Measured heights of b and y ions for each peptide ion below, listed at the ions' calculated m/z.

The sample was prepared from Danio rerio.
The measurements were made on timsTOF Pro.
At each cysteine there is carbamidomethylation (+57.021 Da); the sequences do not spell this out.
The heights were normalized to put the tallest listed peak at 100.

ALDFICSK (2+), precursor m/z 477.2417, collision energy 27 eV
234.1448 | 22 y(2)
300.1554 | 16 b(3)
394.1755 | 100 y(3)
447.2238 | 14 b(4)
507.2596 | 22 y(4)
654.3279 | 12 y(5)
769.3549 | 14 y(6)
882.4390 | 7 y(7)

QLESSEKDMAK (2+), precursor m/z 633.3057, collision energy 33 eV
218.1499 | 18 y(2)
349.1904 | 67 y(3)
371.1925 | 67 b(3)
464.2173 | 75 y(4)
592.3123 | 78 y(5)
721.3549 | 18 y(6)
802.3941 | 78 b(7)
808.3869 | 47 y(7)
895.4189 | 82 y(8)
1024.4615 | 100 y(9)
1137.5457 | 41 y(10)

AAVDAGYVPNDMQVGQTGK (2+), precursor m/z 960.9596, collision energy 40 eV
242.1499 | 13 b(3)
305.1819 | 61 y(3)
357.1768 | 60 b(4)
428.2140 | 52 b(5)
433.2405 | 42 y(4)
485.2354 | 63 b(6)
490.2620 | 78 y(5)
589.3304 | 33 y(6)
648.2988 | 100 b(7)
717.3890 | 12 y(7)
747.3672 | 95 b(8)
844.4199 | 12 b(9)
848.4294 | 59 y(8)
963.4564 | 28 y(9)
1077.4994 | 11 y(10)
1174.5521 | 31 y(11)
1273.6205 | 25 y(12)